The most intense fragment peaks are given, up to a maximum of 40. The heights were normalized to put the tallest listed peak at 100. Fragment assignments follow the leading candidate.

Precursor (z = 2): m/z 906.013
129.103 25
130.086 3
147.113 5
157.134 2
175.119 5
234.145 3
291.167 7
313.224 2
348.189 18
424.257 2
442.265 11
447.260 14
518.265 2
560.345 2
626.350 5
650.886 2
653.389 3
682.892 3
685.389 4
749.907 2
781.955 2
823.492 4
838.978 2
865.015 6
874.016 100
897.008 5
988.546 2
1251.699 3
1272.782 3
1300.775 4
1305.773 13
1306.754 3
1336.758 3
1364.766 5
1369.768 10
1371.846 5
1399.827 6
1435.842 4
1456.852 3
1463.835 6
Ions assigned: {"129.103": "y1-H2O+", "130.086": "y1-NH3+", "147.113": "y1+", "157.134": "a2+", "234.145": "y2+", "291.167": "y3+", "313.224": "b3+", "348.189": "y4+", "424.257": "b4-H2O+", "442.265": "b4+", "447.260": "y5+", "560.345": "y6+", "626.350": "b11++", "653.389": "y13-CH4SO++", "682.892": "b12++", "685.389": "y13++", "749.907": "y14++", "823.492": "b7+", "874.016": "prec-CH4SO++", "897.008": "prec-H2O++", "988.546": "y10+", "1251.699": "b11+", "1300.775": "b12-CH4SO+", "1305.773": "y13-CH4SO+", "1364.766": "b12+", "1369.768": "y13+", "1435.842": "a13+", "1463.835": "b13+"}
Plausible peptides:
1) ALKEPQRPM[Oxidation]LAIVGGSK | very strong
Bonds covered: 9 of 16
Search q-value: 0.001
Precursor neutral mass: 1810.011 Da

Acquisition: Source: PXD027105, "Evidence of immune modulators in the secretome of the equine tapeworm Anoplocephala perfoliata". Digestion was done with trypsin. The data come from Q Exactive HF.